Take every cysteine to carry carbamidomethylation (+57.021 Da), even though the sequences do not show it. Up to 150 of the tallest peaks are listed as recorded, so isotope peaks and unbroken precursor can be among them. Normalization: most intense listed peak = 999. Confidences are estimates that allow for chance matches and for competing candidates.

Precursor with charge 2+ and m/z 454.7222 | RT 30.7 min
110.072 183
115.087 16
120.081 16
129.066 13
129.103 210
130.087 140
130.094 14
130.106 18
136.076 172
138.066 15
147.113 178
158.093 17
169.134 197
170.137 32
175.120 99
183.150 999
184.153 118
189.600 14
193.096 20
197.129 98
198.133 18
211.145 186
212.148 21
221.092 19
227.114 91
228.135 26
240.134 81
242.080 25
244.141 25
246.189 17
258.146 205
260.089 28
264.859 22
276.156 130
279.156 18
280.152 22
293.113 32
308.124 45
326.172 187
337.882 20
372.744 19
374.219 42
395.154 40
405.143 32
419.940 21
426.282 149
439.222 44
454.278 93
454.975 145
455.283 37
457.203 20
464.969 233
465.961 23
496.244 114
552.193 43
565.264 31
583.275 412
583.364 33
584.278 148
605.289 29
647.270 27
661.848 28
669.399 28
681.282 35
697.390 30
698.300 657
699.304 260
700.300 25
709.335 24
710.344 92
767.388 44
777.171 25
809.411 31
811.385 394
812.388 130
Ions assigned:
y1	147.113
y2	276.156
y3	439.222
y4	496.244
y5	583.275
y6	698.300
y7	811.385
b2	211.145
b3	326.172
y1-H2O	129.103
y1-NH3	130.087
y2-H2O	258.146
y5-H2O	565.264
y6-NH3	681.282
a2	183.150
int. GY-CO	193.096
int. GY	221.092
int. DSG-H2O	242.080
int. DSG	260.089
int. YE	293.113
int. SGY	308.124
imm Y	136.076
y1-H2O iso1	130.106
a2 iso1	184.153
b2 iso1	212.148
y5 iso1	584.278
y6 iso1	699.304
y7 iso1	812.388
Sequences that fit:
- PLDSGYEK (0.99)
Modifications: none; Chemical formula: C40H61N9O15; Calculated mass: 907.4287 Da; Precursor mass error: +1.2 ppm; Matched intensity: 68%; Protein: Interleukin-27 receptor subunit alpha (IL27RA, Q6UWB1); Taxon: Homo sapiens; Precursor neutral mass: 907.430 Da; Order not shown by the fragments: none

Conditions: Organism: Homo sapiens. Fragmentation by HCD.